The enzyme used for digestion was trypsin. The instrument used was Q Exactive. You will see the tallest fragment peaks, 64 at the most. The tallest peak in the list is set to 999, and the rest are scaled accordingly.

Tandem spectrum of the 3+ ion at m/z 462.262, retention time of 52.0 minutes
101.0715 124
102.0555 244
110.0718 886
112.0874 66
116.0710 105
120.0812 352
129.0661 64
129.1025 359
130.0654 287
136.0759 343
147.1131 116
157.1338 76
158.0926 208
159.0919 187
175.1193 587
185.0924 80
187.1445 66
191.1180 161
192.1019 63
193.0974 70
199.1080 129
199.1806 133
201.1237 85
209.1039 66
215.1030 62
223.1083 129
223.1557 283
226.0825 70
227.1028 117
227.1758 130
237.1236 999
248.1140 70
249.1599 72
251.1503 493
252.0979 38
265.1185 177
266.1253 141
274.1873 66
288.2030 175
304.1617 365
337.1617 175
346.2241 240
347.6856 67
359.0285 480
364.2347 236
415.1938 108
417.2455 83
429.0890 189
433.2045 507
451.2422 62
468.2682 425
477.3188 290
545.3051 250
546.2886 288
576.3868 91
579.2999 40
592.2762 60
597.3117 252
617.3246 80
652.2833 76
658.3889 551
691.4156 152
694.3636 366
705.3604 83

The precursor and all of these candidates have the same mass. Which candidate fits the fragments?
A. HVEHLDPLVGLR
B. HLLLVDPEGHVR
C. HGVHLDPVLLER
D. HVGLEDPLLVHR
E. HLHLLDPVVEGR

It is B, HLLLVDPEGHVR. Per candidate, the matched b and y ions number 2 for A, 11 for B, 3 for C, 1 for D and 2 for E.

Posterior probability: 99%
Peaks accounted for:
110.0718  Imm-H
175.1193  y1+
251.1503  b2+
468.2682  y4+
694.3636  y6+
477.3188  b4+
223.1557  a2+
597.3117  y5+
102.0555  Imm-E
346.2241  b3-H2O+
364.2347  b3+
158.0926  y1-NH3+
691.4156  b6+
576.3868  b5+
347.6856  y6++
112.0874  Imm-R-NH3
274.1873  y2+
451.2422  y4-NH3+
579.2999  y5-H2O+